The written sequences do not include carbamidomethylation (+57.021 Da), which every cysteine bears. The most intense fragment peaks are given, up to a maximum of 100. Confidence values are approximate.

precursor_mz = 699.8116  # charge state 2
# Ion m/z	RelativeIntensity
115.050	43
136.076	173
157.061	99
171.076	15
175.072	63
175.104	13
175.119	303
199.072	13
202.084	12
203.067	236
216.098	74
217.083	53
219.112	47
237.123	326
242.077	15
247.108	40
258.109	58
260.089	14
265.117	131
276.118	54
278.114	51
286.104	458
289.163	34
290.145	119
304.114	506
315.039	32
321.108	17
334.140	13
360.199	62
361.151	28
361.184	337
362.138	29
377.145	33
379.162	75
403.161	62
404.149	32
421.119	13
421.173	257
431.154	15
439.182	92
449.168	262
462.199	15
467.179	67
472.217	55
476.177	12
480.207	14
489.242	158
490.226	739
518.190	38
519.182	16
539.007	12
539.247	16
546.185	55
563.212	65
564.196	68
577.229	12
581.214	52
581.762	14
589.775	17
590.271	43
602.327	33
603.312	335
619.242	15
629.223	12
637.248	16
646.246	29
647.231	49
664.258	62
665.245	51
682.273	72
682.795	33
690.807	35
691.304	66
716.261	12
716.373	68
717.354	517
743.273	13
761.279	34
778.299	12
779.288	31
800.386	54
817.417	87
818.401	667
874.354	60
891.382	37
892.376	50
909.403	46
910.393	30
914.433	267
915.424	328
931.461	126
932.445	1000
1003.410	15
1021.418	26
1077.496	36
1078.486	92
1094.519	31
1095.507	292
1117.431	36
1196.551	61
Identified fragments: y1 +R (175.119); y2 +N[Deamidated] (290.145); y3 +A (361.184); y4 +E (490.226); y5 +I (603.312); y6 +N (717.354); y7 +T (818.401); y8 +N (932.445); y9 +Y (1095.507); y10 +T (1196.551); b2 +SD (203.067); b3 +T (304.114); b4 +Y (467.179); b6 +NT (682.273); b8 +NI (909.403); y4-18 (472.217); y7-18 (800.386); y8-18 (914.433); y8-17 (915.424); y9-18 (1077.496); y9-17 (1078.486); y10-18(2+) (589.775); y10-17(2+) (590.271); b3-18 (286.104); b4-18 (449.168); b5-18 (563.212); b5-17 (564.196); b6-18 (664.258); b6-17 (665.245); b7-18 (778.299); b7-17 (779.288); b8-18 (891.382); b8-17 (892.376); b9-17 (1021.418); a2 (175.072); a3 (276.118); a4 (439.182); precursor-18(2+) (690.807); precursor-17(2+) (691.304); internal DT-18 (199.072); internal NT (216.098); internal DT (217.083); internal TY-28 (237.123); internal TY-18 (247.108); internal TY (265.117); internal YN (278.114); internal TYN-18 (361.151); internal TYN (379.162); internal TYNT (480.207); imm Y (136.076)
Candidates:
1. SDTYNTNIEAN[Deamidated]R: 0.99
Modified residues: deamidation on N11
Formula: C56H87N17O25
Precursor error: +2.0 ppm
Share of listed intensity explained: 81%
Precursor neutral mass: 1397.609 Da
Stretches of unproven order: S1-D2

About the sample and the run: The sample was taken from Homo sapiens. Proteins were cut into peptides with trypsin. Fragmentation mode: HCD.